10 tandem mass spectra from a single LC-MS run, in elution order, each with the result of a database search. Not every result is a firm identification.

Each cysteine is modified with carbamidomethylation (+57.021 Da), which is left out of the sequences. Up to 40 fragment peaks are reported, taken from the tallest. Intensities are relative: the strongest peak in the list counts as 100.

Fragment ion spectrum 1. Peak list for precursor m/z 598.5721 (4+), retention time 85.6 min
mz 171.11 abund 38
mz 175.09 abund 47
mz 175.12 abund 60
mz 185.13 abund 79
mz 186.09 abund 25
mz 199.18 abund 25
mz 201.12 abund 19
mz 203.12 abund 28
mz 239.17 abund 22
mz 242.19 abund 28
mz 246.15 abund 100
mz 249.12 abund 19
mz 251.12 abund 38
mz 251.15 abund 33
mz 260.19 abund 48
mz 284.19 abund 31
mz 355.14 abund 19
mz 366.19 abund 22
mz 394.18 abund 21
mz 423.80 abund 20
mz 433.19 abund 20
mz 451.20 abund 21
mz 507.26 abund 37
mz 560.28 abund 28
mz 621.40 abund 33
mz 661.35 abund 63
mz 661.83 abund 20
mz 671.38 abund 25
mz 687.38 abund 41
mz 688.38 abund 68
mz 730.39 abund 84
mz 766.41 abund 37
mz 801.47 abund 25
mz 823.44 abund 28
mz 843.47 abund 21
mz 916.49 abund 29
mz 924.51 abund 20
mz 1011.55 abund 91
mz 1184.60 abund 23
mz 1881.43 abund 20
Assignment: LGLLGGSFNPIHFGHLGIAQDAR via the M+1 peak - 99%
Intensity explained: 35%
Species: Nitrospira moscoviensis
Fragment annotation:
mz 171.11 abund 38 [b2]
mz 175.09 abund 47 [n/a]
mz 175.12 abund 60 [y1]
mz 185.13 abund 79 [n/a]
mz 186.09 abund 25 [n/a]
mz 199.18 abund 25 [n/a]
mz 201.12 abund 19 [n/a]
mz 203.12 abund 28 [n/a]
mz 239.17 abund 22 [n/a]
mz 242.19 abund 28 [n/a]
mz 246.15 abund 100 [y2]
mz 249.12 abund 19 [n/a]
mz 251.12 abund 38 [n/a]
mz 251.15 abund 33 [n/a]
mz 260.19 abund 48 [n/a]
mz 284.19 abund 31 [b3]
mz 355.14 abund 19 [n/a]
mz 366.19 abund 22 [n/a]
mz 394.18 abund 21 [n/a]
mz 423.80 abund 20 [n/a]
mz 433.19 abund 20 [n/a]
mz 451.20 abund 21 [n/a]
mz 507.26 abund 37 [n/a]
mz 560.28 abund 28 [y5]
mz 621.40 abund 33 [n/a]
mz 661.35 abund 63 [y12^2+]
mz 661.83 abund 20 [n/a]
mz 671.38 abund 25 [n/a]
mz 687.38 abund 41 [n/a]
mz 688.38 abund 68 [n/a]
mz 730.39 abund 84 [y7]
mz 766.41 abund 37 [y14^2+]
mz 801.47 abund 25 [n/a]
mz 823.44 abund 28 [y15^2+]
mz 843.47 abund 21 [y8]
mz 916.49 abund 29 [n/a]
mz 924.51 abund 20 [n/a]
mz 1011.55 abund 91 [n/a]
mz 1184.60 abund 23 [y11]
mz 1881.43 abund 20 [n/a]

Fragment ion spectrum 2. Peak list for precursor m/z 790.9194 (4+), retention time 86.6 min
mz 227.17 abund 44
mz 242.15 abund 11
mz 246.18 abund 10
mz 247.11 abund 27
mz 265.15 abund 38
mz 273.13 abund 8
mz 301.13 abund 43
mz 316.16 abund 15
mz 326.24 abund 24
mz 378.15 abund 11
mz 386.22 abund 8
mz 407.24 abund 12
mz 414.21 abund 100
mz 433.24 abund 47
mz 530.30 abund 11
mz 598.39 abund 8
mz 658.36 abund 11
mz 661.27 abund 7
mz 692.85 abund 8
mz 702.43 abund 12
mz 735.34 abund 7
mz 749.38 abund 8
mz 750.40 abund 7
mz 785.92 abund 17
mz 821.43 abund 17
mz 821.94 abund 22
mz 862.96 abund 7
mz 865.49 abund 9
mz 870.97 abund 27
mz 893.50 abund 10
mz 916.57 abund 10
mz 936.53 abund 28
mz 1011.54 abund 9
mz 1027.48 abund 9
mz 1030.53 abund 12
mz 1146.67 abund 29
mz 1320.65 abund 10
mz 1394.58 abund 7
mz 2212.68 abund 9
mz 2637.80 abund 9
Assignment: ILVLTSYAEDNTVVAAVQNGAHGYALKDVK via the M+1 peak - 90%
Intensity explained: 28%
Species: Nitrospira moscoviensis
Fragment annotation:
mz 227.17 abund 44 [b2]
mz 242.15 abund 11 [int VAA]
mz 246.18 abund 10 [y2]
mz 247.11 abund 27 [n/a]
mz 265.15 abund 38 [n/a]
mz 273.13 abund 8 [n/a]
mz 301.13 abund 43 [n/a]
mz 316.16 abund 15 [n/a]
mz 326.24 abund 24 [b3]
mz 378.15 abund 11 [n/a]
mz 386.22 abund 8 [n/a]
mz 407.24 abund 12 [n/a]
mz 414.21 abund 100 [n/a]
mz 433.24 abund 47 [n/a]
mz 530.30 abund 11 [n/a]
mz 598.39 abund 8 [n/a]
mz 658.36 abund 11 [n/a]
mz 661.27 abund 7 [n/a]
mz 692.85 abund 8 [n/a]
mz 702.43 abund 12 [n/a]
mz 735.34 abund 7 [n/a]
mz 749.38 abund 8 [n/a]
mz 750.40 abund 7 [y14^2+]
mz 785.92 abund 17 [y15^2+]
mz 821.43 abund 17 [y16^2+]
mz 821.94 abund 22 [y16^2+ M+1]
mz 862.96 abund 7 [n/a]
mz 865.49 abund 9 [n/a]
mz 870.97 abund 27 [y17^2+]
mz 893.50 abund 10 [y8]
mz 916.57 abund 10 [n/a]
mz 936.53 abund 28 [n/a]
mz 1011.54 abund 9 [n/a]
mz 1027.48 abund 9 [n/a]
mz 1030.53 abund 12 [n/a]
mz 1146.67 abund 29 [n/a]
mz 1320.65 abund 10 [b12]
mz 1394.58 abund 7 [n/a]
mz 2212.68 abund 9 [n/a]
mz 2637.80 abund 9 [n/a]

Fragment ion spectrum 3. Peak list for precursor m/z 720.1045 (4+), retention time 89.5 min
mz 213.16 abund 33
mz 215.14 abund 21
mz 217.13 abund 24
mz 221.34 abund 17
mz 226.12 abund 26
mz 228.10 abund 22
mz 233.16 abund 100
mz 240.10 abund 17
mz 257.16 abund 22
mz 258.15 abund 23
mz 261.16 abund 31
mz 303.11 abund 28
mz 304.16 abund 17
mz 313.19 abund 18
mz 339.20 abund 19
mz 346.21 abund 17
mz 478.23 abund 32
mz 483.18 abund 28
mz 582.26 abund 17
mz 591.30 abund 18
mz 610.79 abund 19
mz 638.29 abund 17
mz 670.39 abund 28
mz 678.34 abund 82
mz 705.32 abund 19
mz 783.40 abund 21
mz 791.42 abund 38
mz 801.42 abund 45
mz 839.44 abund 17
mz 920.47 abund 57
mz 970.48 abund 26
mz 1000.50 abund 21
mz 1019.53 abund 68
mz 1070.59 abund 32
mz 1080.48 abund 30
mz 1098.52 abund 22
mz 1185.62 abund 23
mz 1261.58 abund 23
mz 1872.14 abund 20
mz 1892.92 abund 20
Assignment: IFATARPDQVMQYFKDDATAFNAQK via the M+1 peak - 55%; or something else - 45%
Fragment annotation:
mz 213.16 abund 33 [n/a]
mz 215.14 abund 21 [n/a]
mz 217.13 abund 24 [n/a]
mz 221.34 abund 17 [n/a]
mz 226.12 abund 26 [n/a]
mz 228.10 abund 22 [n/a]
mz 233.16 abund 100 [a2]
mz 240.10 abund 17 [n/a]
mz 257.16 abund 22 [y2-H2O]
mz 258.15 abund 23 [y2-NH3]
mz 261.16 abund 31 [b2]
mz 303.11 abund 28 [n/a]
mz 304.16 abund 17 [y5^2+]
mz 313.19 abund 18 [n/a]
mz 339.20 abund 19 [n/a]
mz 346.21 abund 17 [y3]
mz 478.23 abund 32 [n/a]
mz 483.18 abund 28 [n/a]
mz 582.26 abund 17 [n/a]
mz 591.30 abund 18 [n/a]
mz 610.79 abund 19 [n/a]
mz 638.29 abund 17 [n/a]
mz 670.39 abund 28 [n/a]
mz 678.34 abund 82 [y12^2+]
mz 705.32 abund 19 [n/a]
mz 783.40 abund 21 [n/a]
mz 791.42 abund 38 [n/a]
mz 801.42 abund 45 [n/a]
mz 839.44 abund 17 [n/a]
mz 920.47 abund 57 [n/a]
mz 970.48 abund 26 [n/a]
mz 1000.50 abund 21 [n/a]
mz 1019.53 abund 68 [n/a]
mz 1070.59 abund 32 [n/a]
mz 1080.48 abund 30 [y10]
mz 1098.52 abund 22 [n/a]
mz 1185.62 abund 23 [n/a]
mz 1261.58 abund 23 [n/a]
mz 1872.14 abund 20 [n/a]
mz 1892.92 abund 20 [n/a]

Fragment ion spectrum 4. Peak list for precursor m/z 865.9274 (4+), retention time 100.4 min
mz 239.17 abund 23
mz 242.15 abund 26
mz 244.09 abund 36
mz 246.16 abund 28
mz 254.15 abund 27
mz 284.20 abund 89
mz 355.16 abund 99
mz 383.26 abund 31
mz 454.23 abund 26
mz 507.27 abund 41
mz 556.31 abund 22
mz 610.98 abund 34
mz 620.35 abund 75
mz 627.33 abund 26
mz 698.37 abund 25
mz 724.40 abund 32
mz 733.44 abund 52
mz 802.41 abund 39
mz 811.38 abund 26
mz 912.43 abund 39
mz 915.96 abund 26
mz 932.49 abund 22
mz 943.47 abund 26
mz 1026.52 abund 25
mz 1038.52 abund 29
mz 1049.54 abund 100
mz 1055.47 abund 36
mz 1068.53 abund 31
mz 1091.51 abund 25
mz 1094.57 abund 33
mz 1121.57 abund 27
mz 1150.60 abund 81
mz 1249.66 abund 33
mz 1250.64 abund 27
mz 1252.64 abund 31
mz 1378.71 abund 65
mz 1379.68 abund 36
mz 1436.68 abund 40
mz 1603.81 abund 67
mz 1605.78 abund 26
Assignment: AIVVMGADHGVAEEGVSAYPQEVTGQMLLNFAR via the M+1 peak - 90%
Intensity explained: 59%
Species: Nitrospira moscoviensis
Fragment annotation:
mz 239.17 abund 23 [n/a]
mz 242.15 abund 26 [n/a]
mz 244.09 abund 36 [int GAD]
mz 246.16 abund 28 [y2]
mz 254.15 abund 27 [n/a]
mz 284.20 abund 89 [b3]
mz 355.16 abund 99 [int PQE]
mz 383.26 abund 31 [b4]
mz 454.23 abund 26 [int PQEV]
mz 507.27 abund 41 [y4]
mz 556.31 abund 22 [n/a]
mz 610.98 abund 34 [n/a]
mz 620.35 abund 75 [y5]
mz 627.33 abund 26 [n/a]
mz 698.37 abund 25 [n/a]
mz 724.40 abund 32 [n/a]
mz 733.44 abund 52 [y6]
mz 802.41 abund 39 [y14^2+]
mz 811.38 abund 26 [n/a]
mz 912.43 abund 39 [n/a]
mz 915.96 abund 26 [n/a]
mz 932.49 abund 22 [n/a]
mz 943.47 abund 26 [n/a]
mz 1026.52 abund 25 [n/a]
mz 1038.52 abund 29 [n/a]
mz 1049.54 abund 100 [y9]
mz 1055.47 abund 36 [n/a]
mz 1068.53 abund 31 [n/a]
mz 1091.51 abund 25 [n/a]
mz 1094.57 abund 33 [n/a]
mz 1121.57 abund 27 [b12]
mz 1150.60 abund 81 [y10]
mz 1249.66 abund 33 [y11]
mz 1250.64 abund 27 [n/a]
mz 1252.64 abund 31 [n/a]
mz 1378.71 abund 65 [y12]
mz 1379.68 abund 36 [n/a]
mz 1436.68 abund 40 [b15]
mz 1603.81 abund 67 [y14]
mz 1605.78 abund 26 [n/a]

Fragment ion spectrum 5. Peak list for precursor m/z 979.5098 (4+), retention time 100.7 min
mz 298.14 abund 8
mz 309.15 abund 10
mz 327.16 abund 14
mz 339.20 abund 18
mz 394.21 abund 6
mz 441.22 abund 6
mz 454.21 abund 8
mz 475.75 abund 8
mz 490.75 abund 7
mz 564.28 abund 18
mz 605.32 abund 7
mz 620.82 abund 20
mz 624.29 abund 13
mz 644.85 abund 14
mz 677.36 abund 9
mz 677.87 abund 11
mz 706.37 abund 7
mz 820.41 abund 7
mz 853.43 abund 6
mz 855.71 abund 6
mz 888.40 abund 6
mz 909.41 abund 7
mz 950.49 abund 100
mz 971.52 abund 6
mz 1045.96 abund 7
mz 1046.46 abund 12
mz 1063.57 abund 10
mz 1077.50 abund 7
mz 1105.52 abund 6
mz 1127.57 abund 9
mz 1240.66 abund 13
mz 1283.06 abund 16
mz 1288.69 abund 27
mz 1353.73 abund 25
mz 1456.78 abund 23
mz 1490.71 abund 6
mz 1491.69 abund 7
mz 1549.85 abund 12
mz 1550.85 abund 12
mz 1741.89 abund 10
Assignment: KHGFPGDAAVFLLPVPTQPEAPGMPAPQIPFTTEISR via the M+1 peak - 90%
Intensity explained: 78%
Species: Nitrospira moscoviensis
Fragment annotation:
mz 298.14 abund 8 [int PEA]
mz 309.15 abund 10 [int PTQ-H2O]
mz 327.16 abund 14 [int PTQ]
mz 339.20 abund 18 [int PQI]
mz 394.21 abund 6 [int PAPQ]
mz 441.22 abund 6 [b9^2+]
mz 454.21 abund 8 [int PGMPA]
mz 475.75 abund 8 [y8^2+]
mz 490.75 abund 7 [b10^2+]
mz 564.28 abund 18 [b11^2+]
mz 605.32 abund 7 [y5]
mz 620.82 abund 20 [b12^2+]
mz 624.29 abund 13 [n/a]
mz 644.85 abund 14 [y11^2+]
mz 677.36 abund 9 [b13^2+]
mz 677.87 abund 11 [b13^2+ M+1]
mz 706.37 abund 7 [y6]
mz 820.41 abund 7 [n/a]
mz 853.43 abund 6 [y7]
mz 855.71 abund 6 [n/a]
mz 888.40 abund 6 [n/a]
mz 909.41 abund 7 [n/a]
mz 950.49 abund 100 [y8]
mz 971.52 abund 6 [n/a]
mz 1045.96 abund 7 [n/a]
mz 1046.46 abund 12 [n/a]
mz 1063.57 abund 10 [y9]
mz 1077.50 abund 7 [n/a]
mz 1105.52 abund 6 [n/a]
mz 1127.57 abund 9 [b11]
mz 1240.66 abund 13 [n/a]
mz 1283.06 abund 16 [n/a]
mz 1288.69 abund 27 [y11]
mz 1353.73 abund 25 [b13]
mz 1456.78 abund 23 [y13]
mz 1490.71 abund 6 [n/a]
mz 1491.69 abund 7 [n/a]
mz 1549.85 abund 12 [b15]
mz 1550.85 abund 12 [b15 M+1]
mz 1741.89 abund 10 [y16]

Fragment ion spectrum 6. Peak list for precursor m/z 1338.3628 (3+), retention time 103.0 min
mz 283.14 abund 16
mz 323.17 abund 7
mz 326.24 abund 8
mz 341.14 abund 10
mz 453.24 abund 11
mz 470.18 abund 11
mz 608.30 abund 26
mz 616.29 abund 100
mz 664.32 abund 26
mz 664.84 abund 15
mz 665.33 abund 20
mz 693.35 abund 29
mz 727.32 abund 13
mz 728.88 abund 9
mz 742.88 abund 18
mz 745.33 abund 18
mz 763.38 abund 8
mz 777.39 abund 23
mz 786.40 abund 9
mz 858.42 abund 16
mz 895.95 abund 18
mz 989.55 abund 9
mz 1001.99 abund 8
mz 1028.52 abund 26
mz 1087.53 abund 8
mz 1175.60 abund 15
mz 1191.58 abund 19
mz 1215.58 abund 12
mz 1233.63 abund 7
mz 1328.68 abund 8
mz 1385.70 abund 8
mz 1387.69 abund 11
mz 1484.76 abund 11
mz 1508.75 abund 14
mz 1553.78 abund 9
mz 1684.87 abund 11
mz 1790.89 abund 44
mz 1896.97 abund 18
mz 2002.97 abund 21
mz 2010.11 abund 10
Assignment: IIVPGPAGFHPPSAAQLGVSLPDPGQGLFYGLLEPNEEK via the M+1 peak - 90%
Intensity explained: 56%
Species: Nitrospira moscoviensis
Fragment annotation:
mz 283.14 abund 16 [int PGQ]
mz 323.17 abund 7 [int PGPA]
mz 326.24 abund 8 [b3]
mz 341.14 abund 10 [int EPN]
mz 453.24 abund 11 [int PGQGL]
mz 470.18 abund 11 [int EPNE]
mz 608.30 abund 26 [n/a]
mz 616.29 abund 100 [y5]
mz 664.32 abund 26 [n/a]
mz 664.84 abund 15 [n/a]
mz 665.33 abund 20 [n/a]
mz 693.35 abund 29 [n/a]
mz 727.32 abund 13 [y6-H2O]
mz 728.88 abund 9 [n/a]
mz 742.88 abund 18 [n/a]
mz 745.33 abund 18 [y6]
mz 763.38 abund 8 [n/a]
mz 777.39 abund 23 [n/a]
mz 786.40 abund 9 [n/a]
mz 858.42 abund 16 [y7]
mz 895.95 abund 18 [y16^2+]
mz 989.55 abund 9 [b10]
mz 1001.99 abund 8 [y18^2+]
mz 1028.52 abund 26 [y9]
mz 1087.53 abund 8 [n/a]
mz 1175.60 abund 15 [n/a]
mz 1191.58 abund 19 [y10]
mz 1215.58 abund 12 [n/a]
mz 1233.63 abund 7 [n/a]
mz 1328.68 abund 8 [n/a]
mz 1385.70 abund 8 [n/a]
mz 1387.69 abund 11 [n/a]
mz 1484.76 abund 11 [n/a]
mz 1508.75 abund 14 [y13]
mz 1553.78 abund 9 [n/a]
mz 1684.87 abund 11 [n/a]
mz 1790.89 abund 44 [y16]
mz 1896.97 abund 18 [n/a]
mz 2002.97 abund 21 [y18]
mz 2010.11 abund 10 [b21]

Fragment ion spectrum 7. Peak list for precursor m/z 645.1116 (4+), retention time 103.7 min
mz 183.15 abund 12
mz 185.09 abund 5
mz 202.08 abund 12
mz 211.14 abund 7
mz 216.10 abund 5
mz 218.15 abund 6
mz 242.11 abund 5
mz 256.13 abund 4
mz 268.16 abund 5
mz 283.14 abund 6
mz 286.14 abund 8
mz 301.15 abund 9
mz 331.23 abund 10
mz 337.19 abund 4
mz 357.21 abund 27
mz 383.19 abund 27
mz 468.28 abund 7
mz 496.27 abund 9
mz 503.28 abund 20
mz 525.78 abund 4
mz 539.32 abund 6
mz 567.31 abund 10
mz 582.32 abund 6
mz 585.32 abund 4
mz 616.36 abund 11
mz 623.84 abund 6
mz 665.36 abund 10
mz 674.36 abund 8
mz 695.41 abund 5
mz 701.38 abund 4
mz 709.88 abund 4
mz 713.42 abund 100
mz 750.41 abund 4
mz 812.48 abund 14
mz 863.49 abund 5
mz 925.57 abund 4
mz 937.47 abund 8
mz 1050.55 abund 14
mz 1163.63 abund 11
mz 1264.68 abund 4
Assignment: NSVDTIGHILLTTASGALVPLGDLAK via the M+1 peak - 99%
Intensity explained: 86%
Species: Nitrospira moscoviensis
Fragment annotation:
mz 183.15 abund 12 [int PL-CO]
mz 185.09 abund 5 [n/a]
mz 202.08 abund 12 [b2]
mz 211.14 abund 7 [int PL]
mz 216.10 abund 5 [int ASG]
mz 218.15 abund 6 [y2]
mz 242.11 abund 5 [n/a]
mz 256.13 abund 4 [n/a]
mz 268.16 abund 5 [int PLG]
mz 283.14 abund 6 [b3-H2O]
mz 286.14 abund 8 [int LGD]
mz 301.15 abund 9 [b3]
mz 331.23 abund 10 [y3]
mz 337.19 abund 4 [n/a]
mz 357.21 abund 27 [y7^2+]
mz 383.19 abund 27 [int PLGD]
mz 468.28 abund 7 [n/a]
mz 496.27 abund 9 [int PLGDL]
mz 503.28 abund 20 [y5]
mz 525.78 abund 4 [b10^2+]
mz 539.32 abund 6 [n/a]
mz 567.31 abund 10 [int PLGDLA]
mz 582.32 abund 6 [b11^2+]
mz 585.32 abund 4 [n/a]
mz 616.36 abund 11 [y6]
mz 623.84 abund 6 [b12-H2O^2+]
mz 665.36 abund 10 [n/a]
mz 674.36 abund 8 [b13-H2O^2+]
mz 695.41 abund 5 [y7-H2O]
mz 701.38 abund 4 [n/a]
mz 709.88 abund 4 [b14-H2O^2+]
mz 713.42 abund 100 [y7]
mz 750.41 abund 4 [n/a]
mz 812.48 abund 14 [y8]
mz 863.49 abund 5 [n/a]
mz 925.57 abund 4 [y9]
mz 937.47 abund 8 [b9]
mz 1050.55 abund 14 [b10]
mz 1163.63 abund 11 [b11]
mz 1264.68 abund 4 [b12]

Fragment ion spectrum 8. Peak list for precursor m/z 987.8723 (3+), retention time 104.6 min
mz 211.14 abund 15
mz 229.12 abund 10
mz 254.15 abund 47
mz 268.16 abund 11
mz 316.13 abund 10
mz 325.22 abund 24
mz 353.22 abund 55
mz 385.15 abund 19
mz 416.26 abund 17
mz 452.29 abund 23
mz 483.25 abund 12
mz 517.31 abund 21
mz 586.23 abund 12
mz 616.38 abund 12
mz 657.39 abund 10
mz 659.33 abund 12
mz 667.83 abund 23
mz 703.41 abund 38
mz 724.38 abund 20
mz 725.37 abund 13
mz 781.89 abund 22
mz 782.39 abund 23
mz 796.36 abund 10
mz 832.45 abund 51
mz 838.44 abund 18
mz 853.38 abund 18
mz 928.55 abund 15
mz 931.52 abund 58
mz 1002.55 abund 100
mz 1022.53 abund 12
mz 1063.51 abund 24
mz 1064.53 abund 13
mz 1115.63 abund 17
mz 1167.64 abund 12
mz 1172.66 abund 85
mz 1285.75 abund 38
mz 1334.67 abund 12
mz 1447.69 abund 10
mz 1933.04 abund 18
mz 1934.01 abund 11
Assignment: IDPLTLHLTDQSNNLLGIAVESVTGAIR via the M+1 peak - 90%
Intensity explained: 57%
Species: Nitrospira moscoviensis
Fragment annotation:
mz 211.14 abund 15 [int PL]
mz 229.12 abund 10 [b2]
mz 254.15 abund 47 [n/a]
mz 268.16 abund 11 [n/a]
mz 316.13 abund 10 [int SNN]
mz 325.22 abund 24 [n/a]
mz 353.22 abund 55 [n/a]
mz 385.15 abund 19 [n/a]
mz 416.26 abund 17 [y4]
mz 452.29 abund 23 [n/a]
mz 483.25 abund 12 [n/a]
mz 517.31 abund 21 [y5]
mz 586.23 abund 12 [n/a]
mz 616.38 abund 12 [y6]
mz 657.39 abund 10 [n/a]
mz 659.33 abund 12 [b12-NH3^2+]
mz 667.83 abund 23 [n/a]
mz 703.41 abund 38 [y7]
mz 724.38 abund 20 [n/a]
mz 725.37 abund 13 [n/a]
mz 781.89 abund 22 [b14^2+]
mz 782.39 abund 23 [b14^2+ M+1]
mz 796.36 abund 10 [n/a]
mz 832.45 abund 51 [y8]
mz 838.44 abund 18 [b15^2+]
mz 853.38 abund 18 [n/a]
mz 928.55 abund 15 [n/a]
mz 931.52 abund 58 [y9]
mz 1002.55 abund 100 [y10]
mz 1022.53 abund 12 [n/a]
mz 1063.51 abund 24 [n/a]
mz 1064.53 abund 13 [n/a]
mz 1115.63 abund 17 [y11]
mz 1167.64 abund 12 [n/a]
mz 1172.66 abund 85 [y12]
mz 1285.75 abund 38 [y13]
mz 1334.67 abund 12 [b12]
mz 1447.69 abund 10 [n/a]
mz 1933.04 abund 18 [n/a]
mz 1934.01 abund 11 [n/a]

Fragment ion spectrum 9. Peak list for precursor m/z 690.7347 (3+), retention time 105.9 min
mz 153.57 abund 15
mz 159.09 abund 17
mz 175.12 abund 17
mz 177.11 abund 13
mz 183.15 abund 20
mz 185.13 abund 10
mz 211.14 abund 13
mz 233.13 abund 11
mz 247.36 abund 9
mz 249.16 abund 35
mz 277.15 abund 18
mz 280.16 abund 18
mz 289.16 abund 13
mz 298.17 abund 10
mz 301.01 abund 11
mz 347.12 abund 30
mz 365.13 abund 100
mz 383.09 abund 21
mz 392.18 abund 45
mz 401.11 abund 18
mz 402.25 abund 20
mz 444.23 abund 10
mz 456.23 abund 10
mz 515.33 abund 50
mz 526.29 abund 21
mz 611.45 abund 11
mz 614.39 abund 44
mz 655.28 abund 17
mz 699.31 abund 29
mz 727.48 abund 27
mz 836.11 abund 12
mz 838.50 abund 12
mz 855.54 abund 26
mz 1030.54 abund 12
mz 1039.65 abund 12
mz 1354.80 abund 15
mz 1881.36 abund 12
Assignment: YLDLPISLDALQLVLLNR via the M+1 peak - 99%
Intensity explained: 56%
Species: Nitrospira moscoviensis
Fragment annotation:
mz 153.57 abund 15 [n/a]
mz 159.09 abund 17 [n/a]
mz 175.12 abund 17 [y1]
mz 177.11 abund 13 [n/a]
mz 183.15 abund 20 [int LP-CO]
mz 185.13 abund 10 [int AL]
mz 211.14 abund 13 [int LP]
mz 233.13 abund 11 [n/a]
mz 247.36 abund 9 [n/a]
mz 249.16 abund 35 [a2]
mz 277.15 abund 18 [b2]
mz 280.16 abund 18 [int PIS-H2O]
mz 289.16 abund 13 [y2]
mz 298.17 abund 10 [int PIS]
mz 301.01 abund 11 [n/a]
mz 347.12 abund 30 [n/a]
mz 365.13 abund 100 [n/a]
mz 383.09 abund 21 [n/a]
mz 392.18 abund 45 [b3]
mz 401.11 abund 18 [n/a]
mz 402.25 abund 20 [y3]
mz 444.23 abund 10 [n/a]
mz 456.23 abund 10 [n/a]
mz 515.33 abund 50 [y4]
mz 526.29 abund 21 [int PISLD]
mz 611.45 abund 11 [n/a]
mz 614.39 abund 44 [y5]
mz 655.28 abund 17 [n/a]
mz 699.31 abund 29 [n/a]
mz 727.48 abund 27 [y6]
mz 836.11 abund 12 [n/a]
mz 838.50 abund 12 [y7-NH3]
mz 855.54 abund 26 [y7]
mz 1030.54 abund 12 [b9]
mz 1039.65 abund 12 [y9]
mz 1354.80 abund 15 [y12]
mz 1881.36 abund 12 [n/a]

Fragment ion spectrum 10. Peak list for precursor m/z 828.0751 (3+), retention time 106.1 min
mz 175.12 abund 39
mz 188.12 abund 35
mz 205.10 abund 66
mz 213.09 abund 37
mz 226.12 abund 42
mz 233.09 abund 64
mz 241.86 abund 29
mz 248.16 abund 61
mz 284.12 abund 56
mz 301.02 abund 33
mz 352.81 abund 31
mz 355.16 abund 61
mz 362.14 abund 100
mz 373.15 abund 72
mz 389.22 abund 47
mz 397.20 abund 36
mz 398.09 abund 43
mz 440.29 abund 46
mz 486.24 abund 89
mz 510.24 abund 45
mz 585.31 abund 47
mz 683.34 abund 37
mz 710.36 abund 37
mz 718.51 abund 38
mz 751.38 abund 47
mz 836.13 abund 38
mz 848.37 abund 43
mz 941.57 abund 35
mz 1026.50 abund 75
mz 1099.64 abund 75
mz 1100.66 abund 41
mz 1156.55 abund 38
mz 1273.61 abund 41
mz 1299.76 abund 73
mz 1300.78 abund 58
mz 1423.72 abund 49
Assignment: TMELPQM[+15.9949]LVGPLEGAFLQMMTK via the M+1 peak - 85%; or something else - 15%
Intensity explained: 39%
Species: Nitrospira moscoviensis
Fragment annotation:
mz 175.12 abund 39 [n/a]
mz 188.12 abund 35 [n/a]
mz 205.10 abund 66 [a2]
mz 213.09 abund 37 [n/a]
mz 226.12 abund 42 [n/a]
mz 233.09 abund 64 [b2]
mz 241.86 abund 29 [n/a]
mz 248.16 abund 61 [y2]
mz 284.12 abund 56 [n/a]
mz 301.02 abund 33 [n/a]
mz 352.81 abund 31 [n/a]
mz 355.16 abund 61 [n/a]
mz 362.14 abund 100 [b3]
mz 373.15 abund 72 [int PQM[+15.9949]]
mz 389.22 abund 47 [int FLQ]
mz 397.20 abund 36 [n/a]
mz 398.09 abund 43 [n/a]
mz 440.29 abund 46 [n/a]
mz 486.24 abund 89 [int LPQM[+15.9949]]
mz 510.24 abund 45 [y4]
mz 585.31 abund 47 [n/a]
mz 683.34 abund 37 [y12^2+]
mz 710.36 abund 37 [n/a]
mz 718.51 abund 38 [n/a]
mz 751.38 abund 47 [y6]
mz 836.13 abund 38 [n/a]
mz 848.37 abund 43 [n/a]
mz 941.57 abund 35 [n/a]
mz 1026.50 abund 75 [y9]
mz 1099.64 abund 75 [n/a]
mz 1100.66 abund 41 [n/a]
mz 1156.55 abund 38 [n/a]
mz 1273.61 abund 41 [n/a]
mz 1299.76 abund 73 [n/a]
mz 1300.78 abund 58 [n/a]
mz 1423.72 abund 49 [n/a]

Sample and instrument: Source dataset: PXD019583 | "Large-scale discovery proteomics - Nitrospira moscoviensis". Organism of origin: Nitrospira moscoviensis. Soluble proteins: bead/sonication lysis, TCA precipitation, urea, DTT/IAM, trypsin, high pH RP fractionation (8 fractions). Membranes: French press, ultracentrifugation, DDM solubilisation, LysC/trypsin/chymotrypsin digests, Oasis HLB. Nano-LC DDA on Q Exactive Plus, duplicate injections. Experimental condition: run type: fraction series; strain: M-1; genome: NZ_CP011801.1; material: cells; medium: NOB mineral salts medium with nitrite; setting: membrane bioreactor, steady state; extract: soluble protein fraction, high pH reversed-phase fractionated; fraction: high pH fraction 8. Digestion protease: trypsin.